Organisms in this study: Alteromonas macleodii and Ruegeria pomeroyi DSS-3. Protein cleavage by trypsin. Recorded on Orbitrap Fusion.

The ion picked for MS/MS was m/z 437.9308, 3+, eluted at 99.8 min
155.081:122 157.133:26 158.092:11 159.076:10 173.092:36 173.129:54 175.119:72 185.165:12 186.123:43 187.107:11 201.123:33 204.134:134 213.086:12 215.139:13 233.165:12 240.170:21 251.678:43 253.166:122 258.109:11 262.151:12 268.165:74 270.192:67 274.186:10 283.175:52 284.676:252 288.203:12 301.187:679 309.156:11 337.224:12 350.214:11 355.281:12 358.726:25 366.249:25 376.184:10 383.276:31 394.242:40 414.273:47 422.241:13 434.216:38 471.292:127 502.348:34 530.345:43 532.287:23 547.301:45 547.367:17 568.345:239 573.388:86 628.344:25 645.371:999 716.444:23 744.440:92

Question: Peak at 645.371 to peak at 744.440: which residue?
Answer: The interval measures 99.069 and matches valine (V), residue mass 99.068.

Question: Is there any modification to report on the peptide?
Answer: No reportable modification.

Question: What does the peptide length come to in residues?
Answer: A total of 12 residues.

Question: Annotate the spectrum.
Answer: y2+ +GK (204.134), y3+ +P (301.187), y4+ +L (414.273), y5+ +G (471.292), y6+ +P (568.345), y6++ (284.676), b2+ +LR (270.192), b3+ +I (383.276), b4+ +F (530.345), b5+ +D (645.371), b6+ +V (744.440), y2-H2O+ (186.123), y2-NH3+ (187.107), y3-H2O+ (283.175), b2-NH3+ (253.166), b3-NH3+ (366.249), b5-NH3+ (628.344), a3+ (355.281), a4+ (502.348), a6+ (716.444), internal-PG (155.081), internal-PGL (268.165), internal-IFD (376.184), internal-PGLPG (422.241), internal-RIFD (532.287)

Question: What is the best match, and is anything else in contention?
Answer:
  LRIFDVPGLPGK (almost certain, 99%)

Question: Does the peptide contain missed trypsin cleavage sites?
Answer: 1 missed: after R2.